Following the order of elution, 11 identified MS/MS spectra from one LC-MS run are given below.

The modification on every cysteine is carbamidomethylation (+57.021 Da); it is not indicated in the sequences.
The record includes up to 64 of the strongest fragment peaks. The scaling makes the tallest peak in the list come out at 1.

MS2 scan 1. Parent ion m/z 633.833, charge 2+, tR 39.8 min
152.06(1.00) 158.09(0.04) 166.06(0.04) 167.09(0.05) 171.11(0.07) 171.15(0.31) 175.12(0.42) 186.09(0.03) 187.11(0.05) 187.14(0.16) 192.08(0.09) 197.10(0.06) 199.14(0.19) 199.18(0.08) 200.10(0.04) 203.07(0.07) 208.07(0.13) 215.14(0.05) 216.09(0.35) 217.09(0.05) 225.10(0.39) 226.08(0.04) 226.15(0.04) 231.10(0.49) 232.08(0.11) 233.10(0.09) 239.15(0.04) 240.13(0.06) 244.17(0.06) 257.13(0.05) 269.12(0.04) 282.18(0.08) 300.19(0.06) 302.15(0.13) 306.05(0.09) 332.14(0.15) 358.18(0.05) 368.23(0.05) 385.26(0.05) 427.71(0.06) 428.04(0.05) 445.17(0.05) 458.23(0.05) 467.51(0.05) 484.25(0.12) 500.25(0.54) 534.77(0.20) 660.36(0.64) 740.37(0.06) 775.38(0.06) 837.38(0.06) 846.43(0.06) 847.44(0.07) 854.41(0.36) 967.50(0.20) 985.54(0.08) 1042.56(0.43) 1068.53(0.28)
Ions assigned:
- 175.12: y1 +R
- 385.26: y3 +PL
- 985.54: y9
- 1042.56: y10 +G
- 225.10: b2 +SH
- 158.09: y1-17
- 368.23: y3-17
- 197.10: a2
Leading candidate: SHGSTQNGIPLR
Confidence: 90%
Next best: nothing close

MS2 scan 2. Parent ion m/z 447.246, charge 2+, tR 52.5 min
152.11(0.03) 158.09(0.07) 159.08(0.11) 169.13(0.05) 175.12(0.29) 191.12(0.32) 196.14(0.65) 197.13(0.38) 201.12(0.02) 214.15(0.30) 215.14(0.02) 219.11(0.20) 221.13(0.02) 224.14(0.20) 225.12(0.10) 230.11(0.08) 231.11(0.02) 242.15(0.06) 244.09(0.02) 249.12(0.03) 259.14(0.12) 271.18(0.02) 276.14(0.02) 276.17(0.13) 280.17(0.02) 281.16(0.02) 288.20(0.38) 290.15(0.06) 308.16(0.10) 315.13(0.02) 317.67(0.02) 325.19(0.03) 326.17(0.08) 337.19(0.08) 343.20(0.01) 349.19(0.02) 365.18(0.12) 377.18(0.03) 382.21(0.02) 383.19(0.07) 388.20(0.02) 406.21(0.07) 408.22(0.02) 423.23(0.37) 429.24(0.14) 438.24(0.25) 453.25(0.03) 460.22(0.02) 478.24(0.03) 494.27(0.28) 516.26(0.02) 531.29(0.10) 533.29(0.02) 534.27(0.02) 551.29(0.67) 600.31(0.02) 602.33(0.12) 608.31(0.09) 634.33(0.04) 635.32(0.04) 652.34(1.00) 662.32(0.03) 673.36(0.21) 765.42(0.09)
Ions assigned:
- 175.12: y1 +R
- 276.17: y2 +T
- 423.23: y3 +F
- 494.27: y4 +A
- 551.29: y5 +G
- 652.34: y6 +T
- 765.42: y7 +L
- 242.15: b2 +QL
- 343.20: b3 +T
- 158.09: y1-17
- 259.14: y2-17
- 406.21: y3-17
- 533.29: y5-18
- 534.27: y5-17
- 634.33: y6-18
- 635.32: y6-17
- 317.67: y6-18^2
- 224.14: b2-18
- 225.12: b2-17
- 325.19: b3-18
- 326.17: b3-17
- 382.21: b4-18
- 383.19: b4-17
- 453.25: b5-18
- 600.31: b6-18
- 214.15: a2
- 438.24: p-18^2
- 159.08: int(TG)
- 197.13: int(LT-18)
- 215.14: int(LT)
- 221.13: int(FT-28)
- 230.11: int(TGA)
- 231.11: int(FT-18)
- 249.12: int(FT)
- 276.14: int(GAF)
- 377.18: int(TGAF)
Leading candidate: QLTGAFTR
Confidence: 99%
Next best: nothing close
Likely also present: AFAAGADIR (2+, m/z 446.24): b2 219.11, y2 288.20, b3 290.15, y5 531.29, y6 602.33, y7 673.36

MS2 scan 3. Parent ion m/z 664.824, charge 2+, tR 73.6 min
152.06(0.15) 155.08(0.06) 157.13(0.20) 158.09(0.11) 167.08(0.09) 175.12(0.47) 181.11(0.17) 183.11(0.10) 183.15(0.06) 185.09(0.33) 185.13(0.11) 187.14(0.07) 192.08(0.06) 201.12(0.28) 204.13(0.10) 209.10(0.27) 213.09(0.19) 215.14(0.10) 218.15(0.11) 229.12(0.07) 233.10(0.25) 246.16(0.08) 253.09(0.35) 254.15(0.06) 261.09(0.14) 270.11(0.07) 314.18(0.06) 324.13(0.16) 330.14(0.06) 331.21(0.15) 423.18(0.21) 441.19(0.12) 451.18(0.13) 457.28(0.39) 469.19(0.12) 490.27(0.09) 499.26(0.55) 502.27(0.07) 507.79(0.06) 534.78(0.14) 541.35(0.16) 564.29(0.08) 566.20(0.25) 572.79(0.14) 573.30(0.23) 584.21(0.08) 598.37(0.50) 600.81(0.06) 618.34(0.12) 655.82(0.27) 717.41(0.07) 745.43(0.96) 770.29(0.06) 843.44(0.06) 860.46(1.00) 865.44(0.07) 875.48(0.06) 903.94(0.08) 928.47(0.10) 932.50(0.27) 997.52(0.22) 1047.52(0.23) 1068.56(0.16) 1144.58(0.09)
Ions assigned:
- 175.12: y1 +R
- 331.21: y3 +GV
- 541.35: y5 +PL
- 598.37: y6 +G
- 745.43: y7 +F
- 860.46: y8 +D
- 997.52: y9 +H
- 499.26: y9^2
- 1068.56: y10 +A
- 534.78: y10^2
- 261.09: b2 +EM
- 584.21: b5 +AHD
- 158.09: y1-17
- 314.18: y3-17
- 843.44: y8-17
- 451.18: b4-18
- 566.20: b5-18
- 770.29: b7-18
- 233.10: a2
- 655.82: p-18^2
- 155.08: int(GP)
- 181.11: int(AH-28)
- 209.10: int(AH)
- 253.09: int(HD)
- 324.13: int(AHD)
Leading candidate: EMAHDFGPLGVR
Confidence: 99%
Next best: nothing close

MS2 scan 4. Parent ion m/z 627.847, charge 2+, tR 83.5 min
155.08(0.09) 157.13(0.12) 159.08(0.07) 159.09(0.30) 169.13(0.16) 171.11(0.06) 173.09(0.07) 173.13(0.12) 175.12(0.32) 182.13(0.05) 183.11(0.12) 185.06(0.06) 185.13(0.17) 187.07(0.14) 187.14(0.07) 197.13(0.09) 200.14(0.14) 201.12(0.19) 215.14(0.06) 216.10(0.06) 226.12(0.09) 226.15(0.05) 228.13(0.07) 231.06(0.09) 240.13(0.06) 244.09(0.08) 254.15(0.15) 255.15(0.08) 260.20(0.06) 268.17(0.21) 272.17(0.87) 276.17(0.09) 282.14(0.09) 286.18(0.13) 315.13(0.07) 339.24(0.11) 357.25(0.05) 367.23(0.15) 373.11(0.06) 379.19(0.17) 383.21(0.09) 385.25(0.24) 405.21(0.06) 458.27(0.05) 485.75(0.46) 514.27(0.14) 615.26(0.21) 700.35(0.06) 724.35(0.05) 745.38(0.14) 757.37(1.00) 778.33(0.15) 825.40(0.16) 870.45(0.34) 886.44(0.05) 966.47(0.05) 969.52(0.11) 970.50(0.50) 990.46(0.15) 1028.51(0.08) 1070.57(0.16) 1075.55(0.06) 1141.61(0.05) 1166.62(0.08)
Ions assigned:
- 175.12: y1 +R
- 272.17: y2 +P
- 385.25: y3 +L
- 757.37: y6 +PCD
- 379.19: y6^2
- 969.52: y8 +VL
- 1070.57: y9 +T
- 1141.61: y10 +A
- 185.13: b2 +IA
- 286.18: b3 +T
- 255.15: y2-17
- 268.17: b3-18
- 367.23: b4-18
- 157.13: a2
- 155.08: int(AT-18)
- 173.09: int(AT)
- 173.13: int(TV-28)
- 183.11: int(TV-18)
- 201.12: int(TV)
Leading candidate: IATVLPCDLPR
Confidence: 99%
Next best: nothing close

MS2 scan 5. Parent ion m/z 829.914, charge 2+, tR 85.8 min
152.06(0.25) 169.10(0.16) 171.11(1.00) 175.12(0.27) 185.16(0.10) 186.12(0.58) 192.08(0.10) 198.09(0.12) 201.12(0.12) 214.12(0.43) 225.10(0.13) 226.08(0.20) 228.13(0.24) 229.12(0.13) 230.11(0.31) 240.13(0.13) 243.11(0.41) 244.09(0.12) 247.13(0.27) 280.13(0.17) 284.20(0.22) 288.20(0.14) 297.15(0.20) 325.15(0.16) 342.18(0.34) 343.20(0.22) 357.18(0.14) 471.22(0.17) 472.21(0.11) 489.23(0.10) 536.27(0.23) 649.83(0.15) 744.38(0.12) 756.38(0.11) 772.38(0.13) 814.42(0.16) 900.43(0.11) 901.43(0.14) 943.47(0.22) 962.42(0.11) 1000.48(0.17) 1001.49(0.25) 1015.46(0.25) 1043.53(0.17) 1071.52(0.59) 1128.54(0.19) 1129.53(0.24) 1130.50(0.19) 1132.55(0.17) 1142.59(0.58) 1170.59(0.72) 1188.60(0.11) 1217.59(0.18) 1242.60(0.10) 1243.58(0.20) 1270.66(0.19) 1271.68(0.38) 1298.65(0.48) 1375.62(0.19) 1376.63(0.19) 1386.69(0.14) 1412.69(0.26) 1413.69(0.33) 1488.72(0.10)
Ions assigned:
- 247.13: y2 +VE
- 489.23: y4 +QN
- 1001.49: y8
- 1132.55: y9 +M
- 1375.62: y11 +DQ
- 1488.72: y12 +I
- 171.11: b2 +AV
- 284.20: b3 +I
- 814.42: b7
- 943.47: b8 +E
- 1071.52: b9 +Q
- 536.27: b9^2
- 1170.59: b10 +V
- 1298.65: b11 +Q
- 649.83: b11^2
- 1412.69: b12 +N
- 756.38: b13^2 +V
- 229.12: y2-18
- 471.22: y4-18
- 1242.60: y10-18
- 1243.58: y10-17
- 1043.53: a9
- 1142.59: a10
- 1270.66: a11
- 342.18: int(VQN)
- 357.18: int(IDQ)
- 1376.63: y11+i
- 1413.69: b12+i
Leading candidate: AVIDQMREQVQNVE
Confidence: 99%
Next best: nothing close

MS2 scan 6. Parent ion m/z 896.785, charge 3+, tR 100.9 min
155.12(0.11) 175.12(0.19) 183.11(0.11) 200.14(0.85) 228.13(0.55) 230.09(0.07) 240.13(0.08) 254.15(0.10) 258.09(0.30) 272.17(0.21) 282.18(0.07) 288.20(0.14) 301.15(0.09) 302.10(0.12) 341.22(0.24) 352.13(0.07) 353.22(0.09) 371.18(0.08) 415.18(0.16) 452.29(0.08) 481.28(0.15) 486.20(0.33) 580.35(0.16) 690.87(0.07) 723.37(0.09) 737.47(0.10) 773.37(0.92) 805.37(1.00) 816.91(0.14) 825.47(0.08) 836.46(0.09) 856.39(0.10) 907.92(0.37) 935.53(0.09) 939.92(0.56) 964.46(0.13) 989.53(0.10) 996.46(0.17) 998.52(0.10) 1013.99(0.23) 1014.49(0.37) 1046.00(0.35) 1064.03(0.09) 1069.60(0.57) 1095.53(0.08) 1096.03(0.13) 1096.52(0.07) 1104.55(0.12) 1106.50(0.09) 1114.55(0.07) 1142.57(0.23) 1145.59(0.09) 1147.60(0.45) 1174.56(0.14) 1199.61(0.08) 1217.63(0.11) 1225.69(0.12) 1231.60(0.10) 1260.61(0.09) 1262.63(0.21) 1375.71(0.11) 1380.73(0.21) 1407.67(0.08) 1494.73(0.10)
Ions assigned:
- 175.12: y1 +R
- 272.17: y2 +P
- 805.37: y13^2
- 939.92: y16^2 +PGD
- 996.46: y17^2 +L
- 1046.00: y18^2 +V
- 1095.53: y19^2 +V
- 1174.56: y21^2 +GT
- 228.13: b2 +NI
- 341.22: b3 +L
- 825.47: y7-64
- 773.37: y13-64^2
- 907.92: y16-64^2
- 964.46: y17-64^2
- 1013.99: y18-64^2
- 1142.57: y21-64^2
- 481.28: b5-18
- 580.35: b6-18
- 200.14: a2
- 1014.49: y18-64^2+i
- 1096.03: y19^2+i
Leading candidate: NILGTVVLPGDPEYDTDRM(ox)LSNPR
Confidence: 90%
Next best: nothing close
Likely also present: SAPCIDPDVISLGQYR (2+, m/z 895.94): y6 723.37, y7 836.46, y8 935.53, y10 1147.60, y12 1375.71

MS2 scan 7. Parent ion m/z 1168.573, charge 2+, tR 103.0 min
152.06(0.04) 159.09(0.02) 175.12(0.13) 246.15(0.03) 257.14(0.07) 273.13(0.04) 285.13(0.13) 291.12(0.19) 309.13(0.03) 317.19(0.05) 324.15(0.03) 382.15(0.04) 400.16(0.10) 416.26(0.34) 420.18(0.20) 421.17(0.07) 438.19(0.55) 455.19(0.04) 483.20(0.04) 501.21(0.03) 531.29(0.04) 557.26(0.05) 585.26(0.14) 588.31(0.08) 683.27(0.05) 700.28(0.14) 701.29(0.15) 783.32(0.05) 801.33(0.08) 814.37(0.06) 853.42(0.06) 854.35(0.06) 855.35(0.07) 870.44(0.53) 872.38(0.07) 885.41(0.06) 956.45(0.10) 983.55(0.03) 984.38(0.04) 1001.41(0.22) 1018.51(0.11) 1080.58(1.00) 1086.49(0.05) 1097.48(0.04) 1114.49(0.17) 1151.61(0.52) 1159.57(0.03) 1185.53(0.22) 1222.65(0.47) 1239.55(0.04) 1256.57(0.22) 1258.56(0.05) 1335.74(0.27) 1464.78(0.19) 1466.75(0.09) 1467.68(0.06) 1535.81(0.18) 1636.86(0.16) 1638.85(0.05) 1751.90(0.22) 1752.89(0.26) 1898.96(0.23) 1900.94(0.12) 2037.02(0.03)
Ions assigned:
- 175.12: y1 +R
- 246.15: y2 +A
- 317.19: y3 +A
- 416.26: y4 +V
- 531.29: y5 +D
- 588.31: y6 +G
- 870.44: y9 +PGQ
- 1080.58: y11 +PL
- 1151.61: y12 +A
- 1222.65: y13 +A
- 1335.74: y14 +L
- 1464.78: y15 +E
- 1535.81: y16 +A
- 1636.86: y17 +T
- 1751.90: y18 +D
- 1898.96: y19 +F
- 1018.51: y20^2 +H
- 438.19: b3 +NWH
- 585.26: b4 +F
- 700.28: b5 +D
- 801.33: b6 +T
- 1001.41: b8 +AE
- 1114.49: b9 +L
- 1185.53: b10 +A
- 1256.57: b11 +A
- 853.42: y9-17
- 420.18: b3-18
- 421.17: b3-17
- 783.32: b6-18
- 854.35: b7-18
- 984.38: b8-17
- 1097.48: b9-17
- 1239.55: b11-17
- 273.13: a2
- 557.26: a4
- 1086.49: a9
- 1159.57: p-18^2
- 257.14: int(HF-28)
- 285.13: int(HF)
- 324.15: int(WH)
- 400.16: int(HFD)
- 455.19: int(PGQGD)
- 501.21: int(HFDT)
- 159.09: immonium W
- 1752.89: y18+i
Leading candidate: NWHFDTAELAAPLPGQGDVAAR
Confidence: 99%
Next best: nothing close

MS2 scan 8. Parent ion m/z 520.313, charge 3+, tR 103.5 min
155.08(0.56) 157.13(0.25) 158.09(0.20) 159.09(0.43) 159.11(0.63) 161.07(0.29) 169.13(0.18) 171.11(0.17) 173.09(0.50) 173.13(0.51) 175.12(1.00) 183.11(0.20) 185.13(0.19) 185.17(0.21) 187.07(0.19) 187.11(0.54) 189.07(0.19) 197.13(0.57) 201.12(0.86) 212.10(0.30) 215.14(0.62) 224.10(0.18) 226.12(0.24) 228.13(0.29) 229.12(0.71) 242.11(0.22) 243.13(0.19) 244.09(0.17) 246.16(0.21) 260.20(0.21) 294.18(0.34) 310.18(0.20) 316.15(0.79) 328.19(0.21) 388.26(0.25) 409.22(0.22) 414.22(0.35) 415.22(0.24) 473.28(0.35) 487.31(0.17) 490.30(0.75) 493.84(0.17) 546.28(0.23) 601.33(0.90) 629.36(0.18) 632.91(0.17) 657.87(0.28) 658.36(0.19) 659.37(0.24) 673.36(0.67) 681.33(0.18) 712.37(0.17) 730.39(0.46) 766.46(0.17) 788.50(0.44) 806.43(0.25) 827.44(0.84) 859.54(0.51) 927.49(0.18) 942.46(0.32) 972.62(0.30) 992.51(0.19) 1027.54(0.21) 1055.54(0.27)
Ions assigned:
- 294.18: y2 +FK
- 197.13: y3^2 +V
- 490.30: y4 +P
- 788.50: y7 +GLK
- 859.54: y8 +A
- 972.62: y9 +L
- 173.09: b2 +AT
- 155.08: b2-18
- 242.11: b3-18
- 310.18: int(VEV-18)
- 316.15: int(SVE)
- 328.19: int(VEV)
- 415.22: int(SVEV)
Leading candidate: ATSVEVLAGLKPVFK
Confidence: 99%
Next best: nothing close

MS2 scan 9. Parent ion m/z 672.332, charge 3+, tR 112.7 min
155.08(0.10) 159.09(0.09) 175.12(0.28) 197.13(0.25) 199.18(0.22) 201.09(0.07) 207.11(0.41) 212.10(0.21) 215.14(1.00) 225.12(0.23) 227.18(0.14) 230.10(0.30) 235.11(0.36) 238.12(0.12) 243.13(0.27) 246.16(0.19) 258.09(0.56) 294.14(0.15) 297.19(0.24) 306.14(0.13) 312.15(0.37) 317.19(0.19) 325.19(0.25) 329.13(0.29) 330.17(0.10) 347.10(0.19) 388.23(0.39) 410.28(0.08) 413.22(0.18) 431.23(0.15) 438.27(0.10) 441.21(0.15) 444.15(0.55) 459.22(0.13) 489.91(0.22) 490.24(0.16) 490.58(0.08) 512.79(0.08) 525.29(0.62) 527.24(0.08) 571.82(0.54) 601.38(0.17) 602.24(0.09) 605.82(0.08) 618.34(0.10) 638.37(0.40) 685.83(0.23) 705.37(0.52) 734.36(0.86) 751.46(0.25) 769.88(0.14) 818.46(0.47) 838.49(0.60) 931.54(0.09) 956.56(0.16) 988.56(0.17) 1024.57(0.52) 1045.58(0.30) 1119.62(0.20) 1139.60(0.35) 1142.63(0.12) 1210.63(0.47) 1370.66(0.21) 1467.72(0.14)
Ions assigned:
- 175.12: y1 +R
- 246.16: y2 +A
- 317.19: y3 +A
- 388.23: y4 +A
- 525.29: y5 +H
- 638.37: y6 +L
- 751.46: y7 +L
- 838.49: y8 +S
- 1024.57: y9 +W
- 512.79: y9^2
- 1139.60: y10 +D
- 1210.63: y11 +A
- 605.82: y11^2
- 1370.66: y12 +C
- 685.83: y12^2
- 1467.72: y13 +P
- 734.36: y13^2
- 769.88: y14^2 +A
- 243.13: b2 +EL
- 225.12: b2-18
- 312.15: b3-18
- 459.22: b4-18
- 215.14: a2
- 199.18: int(LL-28)
- 207.11: int(SF-28)
- 227.18: int(LL)
- 230.10: int(PC-28)
- 235.11: int(SF)
- 258.09: int(PC)
- 306.14: int(SFA)
- 329.13: int(APC)
- 347.10: int(CAD)
- 444.15: int(PCAD)
- 159.09: immonium W
Leading candidate: ELSFAPCADWSLLHAAAR
Confidence: 99%
Next best: nothing close
Likely also present: SDPGGLLSQMLAR (2+, m/z 672.85): y5 618.34, y6 705.37, y7 818.46, y8 931.54, y9 988.56, y10 1045.58, y11 1142.63

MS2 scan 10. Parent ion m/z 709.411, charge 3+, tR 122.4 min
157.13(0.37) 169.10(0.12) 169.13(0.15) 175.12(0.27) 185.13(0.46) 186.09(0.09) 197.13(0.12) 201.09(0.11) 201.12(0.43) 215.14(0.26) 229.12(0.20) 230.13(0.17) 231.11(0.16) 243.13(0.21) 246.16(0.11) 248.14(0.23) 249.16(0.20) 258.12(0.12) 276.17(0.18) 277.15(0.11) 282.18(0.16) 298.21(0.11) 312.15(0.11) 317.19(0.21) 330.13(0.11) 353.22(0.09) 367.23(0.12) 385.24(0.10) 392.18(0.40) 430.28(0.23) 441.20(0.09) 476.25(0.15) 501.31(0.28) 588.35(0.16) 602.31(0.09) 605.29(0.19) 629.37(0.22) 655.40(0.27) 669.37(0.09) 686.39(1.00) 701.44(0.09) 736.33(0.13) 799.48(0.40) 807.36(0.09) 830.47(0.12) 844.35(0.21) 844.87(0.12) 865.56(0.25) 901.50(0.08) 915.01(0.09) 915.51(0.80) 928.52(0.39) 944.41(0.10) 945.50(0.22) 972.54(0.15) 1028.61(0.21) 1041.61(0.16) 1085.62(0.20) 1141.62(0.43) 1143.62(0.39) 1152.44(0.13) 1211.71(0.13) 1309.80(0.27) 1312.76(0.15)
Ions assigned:
- 175.12: y1 +R
- 246.16: y2 +A
- 317.19: y3 +A
- 430.28: y4 +L
- 501.31: y5 +A
- 629.37: y6 +Q
- 686.39: y7 +G
- 799.48: y8 +L
- 928.52: y9 +E
- 1041.61: y10 +I
- 1211.71: y12 +GL
- 1312.76: y13 +T
- 915.01: y18^2
- 185.13: b2 +AL
- 298.21: b3 +L
- 385.24: b4 +S
- 915.51: b9
- 972.54: b10 +G
- 1085.62: b11 +L
- 669.37: y7-17
- 367.23: b4-18
- 157.13: a2
- 186.09: int(GQ)
- 201.12: int(LS)
- 215.14: int(IE-28)
- 243.13: int(IE)
Leading candidate: ALLSVSDKTGLIELGQALAAR
Confidence: 99%
Next best: nothing close

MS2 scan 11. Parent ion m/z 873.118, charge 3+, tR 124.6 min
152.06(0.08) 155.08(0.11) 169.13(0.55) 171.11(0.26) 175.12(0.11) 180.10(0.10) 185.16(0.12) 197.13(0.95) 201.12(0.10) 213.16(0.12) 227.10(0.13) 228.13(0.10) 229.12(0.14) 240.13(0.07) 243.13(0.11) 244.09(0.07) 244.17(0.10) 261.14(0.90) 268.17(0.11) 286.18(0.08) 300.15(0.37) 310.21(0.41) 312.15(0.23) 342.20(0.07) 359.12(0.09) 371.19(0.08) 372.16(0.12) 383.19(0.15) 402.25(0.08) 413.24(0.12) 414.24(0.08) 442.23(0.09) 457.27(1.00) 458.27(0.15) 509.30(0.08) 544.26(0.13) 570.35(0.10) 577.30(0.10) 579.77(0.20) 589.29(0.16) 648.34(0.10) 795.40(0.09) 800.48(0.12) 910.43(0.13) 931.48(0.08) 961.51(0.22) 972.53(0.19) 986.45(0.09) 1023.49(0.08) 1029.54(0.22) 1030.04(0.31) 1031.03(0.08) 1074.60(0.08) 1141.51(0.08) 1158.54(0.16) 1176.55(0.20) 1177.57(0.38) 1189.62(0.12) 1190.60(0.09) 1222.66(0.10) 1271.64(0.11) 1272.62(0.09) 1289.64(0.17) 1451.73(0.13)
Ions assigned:
- 175.12: y1 +R
- 402.25: y4 +AVG
- 800.48: y7 +VLW
- 972.53: y9 +GD
- 1222.66: y11 +HL
- 1451.73: y13 +ND
- 931.48: y17^2
- 1029.54: y19^2 +PV
- 171.11: b2 +AV
- 300.15: b3 +E
- 413.24: b4 +L
- 1030.04: y19^2+i
Leading candidate: AVELM(ox)PVDPVVNDHLGDVLWAVGR
Confidence: 90%
Next best: nothing close
Likely also present: DLAAALDLPEGVYQLR (2+, m/z 872.47): b2 229.12, b4 371.19, b5 442.23, y8 961.51, y9 1074.60, y10 1189.62

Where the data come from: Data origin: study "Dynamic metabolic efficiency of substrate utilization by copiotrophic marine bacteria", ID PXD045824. Organisms in this study: Alteromonas macleodii and Ruegeria pomeroyi DSS-3. Sample details: strain: DSS-3; material: cells; medium: glucose + acetate. The digest was prepared with trypsin. Measurements were performed with Orbitrap Fusion as the instrument.